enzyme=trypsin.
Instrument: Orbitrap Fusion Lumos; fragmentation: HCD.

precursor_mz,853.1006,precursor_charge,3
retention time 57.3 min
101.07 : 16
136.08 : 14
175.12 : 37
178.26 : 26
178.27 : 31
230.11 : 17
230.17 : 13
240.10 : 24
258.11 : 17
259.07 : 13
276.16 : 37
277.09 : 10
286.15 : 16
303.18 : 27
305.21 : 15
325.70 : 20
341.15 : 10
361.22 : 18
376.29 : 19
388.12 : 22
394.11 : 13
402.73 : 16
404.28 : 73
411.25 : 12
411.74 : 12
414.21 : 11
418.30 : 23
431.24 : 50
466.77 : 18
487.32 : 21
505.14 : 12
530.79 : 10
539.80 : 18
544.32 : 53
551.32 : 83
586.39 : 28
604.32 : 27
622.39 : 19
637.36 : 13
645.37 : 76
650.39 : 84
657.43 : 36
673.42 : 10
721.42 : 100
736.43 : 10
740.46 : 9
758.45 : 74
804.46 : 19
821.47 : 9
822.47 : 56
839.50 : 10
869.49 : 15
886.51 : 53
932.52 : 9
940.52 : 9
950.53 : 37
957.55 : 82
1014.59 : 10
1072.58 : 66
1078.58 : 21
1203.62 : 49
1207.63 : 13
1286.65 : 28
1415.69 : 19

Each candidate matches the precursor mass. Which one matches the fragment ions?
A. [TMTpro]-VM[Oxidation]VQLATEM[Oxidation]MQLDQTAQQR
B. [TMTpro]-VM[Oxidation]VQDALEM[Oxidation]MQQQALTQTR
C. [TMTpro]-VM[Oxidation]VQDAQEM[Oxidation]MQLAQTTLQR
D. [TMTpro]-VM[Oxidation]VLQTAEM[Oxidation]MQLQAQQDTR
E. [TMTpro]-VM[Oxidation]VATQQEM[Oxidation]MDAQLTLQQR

The answer is [TMTpro]-VM[Oxidation]VATQQEM[Oxidation]MDAQLTLQQR, option E.

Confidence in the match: very likely, 95%
Interpreted peaks: 101.07 -> imm. Q, 175.12 -> y1, 230.11 -> internal TQ, 240.10 -> internal QE-18, 258.11 -> internal QE, 259.07 -> internal EM[Oxidation]-18, 277.09 -> internal EM[Oxidation], 286.15 -> y2-17, 303.18 -> y2, 305.21 -> cleaved tag, 376.29 -> a1, 394.11 -> internal M[Oxidation]MD, 404.28 -> b1, 414.21 -> y3-17, 431.24 -> y3, 487.32 -> b2-64, 544.32 -> y4, 551.32 -> b2, 586.39 -> b3-64, 622.39 -> a3, 645.37 -> y5, 650.39 -> b3, 657.43 -> b4-64, 721.42 -> b4, 758.45 -> y6, 804.46 -> b5-18, 822.47 -> b5, 869.49 -> y7-17, 886.51 -> y7, 932.52 -> b6-18, 940.52 -> y8-17, 950.53 -> b6, 957.55 -> y8, 1014.59 -> b7-64, 1072.58 -> y9, 1078.58 -> b7, 1203.62 -> y10, 1207.63 -> b8, 1286.65 -> y11-64, 1415.69 -> y12-64